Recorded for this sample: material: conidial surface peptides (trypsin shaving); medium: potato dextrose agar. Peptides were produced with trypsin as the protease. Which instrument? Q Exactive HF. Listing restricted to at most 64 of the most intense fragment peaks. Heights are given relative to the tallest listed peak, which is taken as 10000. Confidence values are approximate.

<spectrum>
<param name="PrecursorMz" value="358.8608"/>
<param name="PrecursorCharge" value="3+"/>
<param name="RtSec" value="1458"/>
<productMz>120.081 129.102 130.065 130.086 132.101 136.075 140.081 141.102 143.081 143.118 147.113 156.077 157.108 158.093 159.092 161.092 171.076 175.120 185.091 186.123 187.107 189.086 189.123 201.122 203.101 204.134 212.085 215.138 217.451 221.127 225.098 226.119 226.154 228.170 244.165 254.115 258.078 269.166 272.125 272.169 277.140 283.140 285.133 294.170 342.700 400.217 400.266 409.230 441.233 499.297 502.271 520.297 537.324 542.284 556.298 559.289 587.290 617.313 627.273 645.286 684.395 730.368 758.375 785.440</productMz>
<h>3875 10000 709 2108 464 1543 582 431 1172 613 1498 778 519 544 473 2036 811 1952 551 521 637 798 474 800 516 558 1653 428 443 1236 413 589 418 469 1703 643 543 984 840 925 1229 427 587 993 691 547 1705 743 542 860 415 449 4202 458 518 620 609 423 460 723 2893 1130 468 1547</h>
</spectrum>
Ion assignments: 120.08 (imm. F), 129.10 (y(1)-H2O), 130.09 (y(1)-NH3), 147.11 (y(1)), 161.09 (a(2)), 171.08 (b(2)-H2O), 189.09 (b(2)), 226.15 (y(2)-H2O), 244.17 (y(2)), 269.17 (y(4)++), 272.13 (b(3)-H2O), 342.70 (y(5)++), 400.27 (y(3)), 441.23 (int. FHR), 520.30 (y(4)-NH3), 537.32 (y(4)), 542.28 (int. TFHR), 684.40 (y(5)), 785.44 (y(6))
Top hit: TSTTFHRPK - very high
Modifications: none | Elemental formula: C47H75N15O14 | Precursor mass error: -1.1 ppm | Intensity explained: 54% | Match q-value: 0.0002 | Residues whose order the peaks leave open: T1-S2